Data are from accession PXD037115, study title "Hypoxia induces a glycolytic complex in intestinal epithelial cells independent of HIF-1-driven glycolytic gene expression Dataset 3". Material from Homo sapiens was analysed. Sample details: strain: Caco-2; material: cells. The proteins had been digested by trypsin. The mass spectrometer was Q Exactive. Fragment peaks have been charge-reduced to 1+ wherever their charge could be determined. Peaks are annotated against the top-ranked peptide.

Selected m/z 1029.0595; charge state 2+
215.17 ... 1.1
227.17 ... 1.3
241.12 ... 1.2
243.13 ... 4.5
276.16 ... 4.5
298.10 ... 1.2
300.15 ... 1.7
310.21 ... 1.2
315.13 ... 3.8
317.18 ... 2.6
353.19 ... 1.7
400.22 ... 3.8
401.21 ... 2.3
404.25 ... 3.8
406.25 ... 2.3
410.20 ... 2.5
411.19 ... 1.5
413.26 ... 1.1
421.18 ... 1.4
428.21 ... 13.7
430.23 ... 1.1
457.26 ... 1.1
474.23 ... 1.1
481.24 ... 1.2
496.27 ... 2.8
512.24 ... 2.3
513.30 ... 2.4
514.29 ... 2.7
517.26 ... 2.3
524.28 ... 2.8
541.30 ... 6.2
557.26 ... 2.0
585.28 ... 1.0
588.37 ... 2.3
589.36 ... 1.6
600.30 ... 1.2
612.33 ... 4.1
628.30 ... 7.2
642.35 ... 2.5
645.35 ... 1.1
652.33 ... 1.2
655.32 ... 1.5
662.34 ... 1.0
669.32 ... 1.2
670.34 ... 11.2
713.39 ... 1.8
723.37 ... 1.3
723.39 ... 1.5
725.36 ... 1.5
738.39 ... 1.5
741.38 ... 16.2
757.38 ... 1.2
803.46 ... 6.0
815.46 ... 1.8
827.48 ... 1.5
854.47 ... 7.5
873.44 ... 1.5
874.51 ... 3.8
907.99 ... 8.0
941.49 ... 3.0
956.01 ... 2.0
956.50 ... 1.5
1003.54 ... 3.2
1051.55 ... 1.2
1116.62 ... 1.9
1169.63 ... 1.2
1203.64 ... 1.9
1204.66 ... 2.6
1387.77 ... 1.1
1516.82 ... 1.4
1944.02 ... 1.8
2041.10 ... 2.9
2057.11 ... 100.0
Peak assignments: y2 at 276.16 | y3 at 404.25 | y5 at 588.37 | y7 at 803.46 | y8 at 874.51 | y9 at 1003.54 | y10 at 1116.62 | y11 at 1203.64 | y13 at 1387.77 | y14 at 1516.82 | y15^2 at 815.46 | y17^2 at 907.99 | y18 at 1944.02 | b2 at 243.13 | b3 at 300.15 | b4 at 428.21 | b5 at 541.30 | b6 at 670.34 | b7 at 741.38 | b8 at 854.47 | b9 at 941.49 | b18^2 at 956.01 | b4-18 at 410.20 | b4-17 at 411.19 | b5-17 at 524.28 | b6-18 at 652.33 | b7-18 at 723.37 | a4 at 400.22 | a5 at 513.30 | a6 at 642.35 | a7 at 713.39 | p at 2057.11 | int EGQ at 315.13
Best match: LEGQLEALSLEASQALKEK 99%
PTMs: none; Chemical formula: C89H153N23O32; Theoretical neutral mass: 2056.1052 Da; Mass error: -0.4 ppm; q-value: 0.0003; Protein match: Golgin subfamily A member 3 (GOLGA3, Q08378); Position in protein: 417-435; Species: Homo sapiens; Precursor neutral mass: 2056.104 Da; Order not fixed by the main ion series: S13-Q14, A15-L16